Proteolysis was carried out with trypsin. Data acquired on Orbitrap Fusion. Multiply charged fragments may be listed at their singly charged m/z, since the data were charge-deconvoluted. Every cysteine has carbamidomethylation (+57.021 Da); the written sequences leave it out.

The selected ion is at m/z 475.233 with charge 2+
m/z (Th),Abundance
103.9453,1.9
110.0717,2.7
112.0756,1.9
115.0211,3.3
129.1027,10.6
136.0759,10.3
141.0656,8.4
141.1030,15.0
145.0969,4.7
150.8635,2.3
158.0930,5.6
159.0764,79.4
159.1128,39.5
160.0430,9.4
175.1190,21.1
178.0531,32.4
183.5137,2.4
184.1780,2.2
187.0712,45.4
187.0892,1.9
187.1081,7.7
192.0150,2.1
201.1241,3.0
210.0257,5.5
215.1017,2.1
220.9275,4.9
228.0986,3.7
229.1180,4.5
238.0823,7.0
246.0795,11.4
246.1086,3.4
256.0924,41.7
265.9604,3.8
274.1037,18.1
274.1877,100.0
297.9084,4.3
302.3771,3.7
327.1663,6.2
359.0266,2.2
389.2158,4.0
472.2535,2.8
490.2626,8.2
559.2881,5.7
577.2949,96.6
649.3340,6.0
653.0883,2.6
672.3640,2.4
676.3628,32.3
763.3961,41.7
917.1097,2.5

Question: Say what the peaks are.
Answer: 274.1877: y2, 577.2949: y5, 159.0764: a2, 187.0712: b2, 763.3961: y7, 256.0924: b3-18, 159.1128: int. SV-28, 676.3628: y6, 175.1190: y1, 274.1037: b3, 490.2626: y4, 187.1081: int. SV, 559.2881: y5-18, 158.0930: y1-17, 389.2158: y3, 246.1086: a3, 472.2535: y4-18, 215.1017: int. DV

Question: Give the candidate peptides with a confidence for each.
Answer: DASVSTDVR
Chance of being right: 99%
Close rivals: none

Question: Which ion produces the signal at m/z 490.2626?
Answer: The signal at m/z 490.2626 corresponds to y4, namely the last 4 residues (TDVR), charge 1+.

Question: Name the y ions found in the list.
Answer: y1, y2, y3, y4, y5, y6 and y7.